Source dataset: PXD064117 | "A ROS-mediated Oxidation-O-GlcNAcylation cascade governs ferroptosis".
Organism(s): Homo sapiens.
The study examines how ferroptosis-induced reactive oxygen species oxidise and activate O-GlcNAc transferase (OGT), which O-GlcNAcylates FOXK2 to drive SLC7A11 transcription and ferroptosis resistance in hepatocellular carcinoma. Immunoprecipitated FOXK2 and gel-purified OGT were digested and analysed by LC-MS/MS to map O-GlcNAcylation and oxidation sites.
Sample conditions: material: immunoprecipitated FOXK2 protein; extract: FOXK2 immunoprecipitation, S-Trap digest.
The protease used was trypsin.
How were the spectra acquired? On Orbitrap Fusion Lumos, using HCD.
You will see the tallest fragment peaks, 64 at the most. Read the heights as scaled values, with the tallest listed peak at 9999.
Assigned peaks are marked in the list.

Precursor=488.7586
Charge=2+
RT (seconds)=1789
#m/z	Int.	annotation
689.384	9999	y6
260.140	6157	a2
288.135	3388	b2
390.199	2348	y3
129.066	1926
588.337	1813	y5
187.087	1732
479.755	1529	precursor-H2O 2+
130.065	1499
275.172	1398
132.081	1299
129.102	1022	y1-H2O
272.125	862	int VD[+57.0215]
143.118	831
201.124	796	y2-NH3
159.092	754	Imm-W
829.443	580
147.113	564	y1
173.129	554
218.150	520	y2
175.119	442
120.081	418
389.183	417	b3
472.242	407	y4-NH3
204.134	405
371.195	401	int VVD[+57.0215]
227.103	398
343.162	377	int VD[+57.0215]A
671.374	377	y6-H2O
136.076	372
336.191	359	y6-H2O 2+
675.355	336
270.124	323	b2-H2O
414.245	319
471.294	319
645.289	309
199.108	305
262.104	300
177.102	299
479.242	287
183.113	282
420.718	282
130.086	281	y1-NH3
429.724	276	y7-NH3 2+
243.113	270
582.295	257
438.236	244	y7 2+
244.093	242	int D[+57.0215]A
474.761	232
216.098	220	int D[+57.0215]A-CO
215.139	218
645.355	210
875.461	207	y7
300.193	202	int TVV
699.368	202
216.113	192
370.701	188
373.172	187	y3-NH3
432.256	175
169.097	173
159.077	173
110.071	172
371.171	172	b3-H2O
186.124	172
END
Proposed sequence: TWTVVD[+57.0215]AK (confidence 75%); another sequence or form (confidence 25%)
Observed mass: 975.503 Da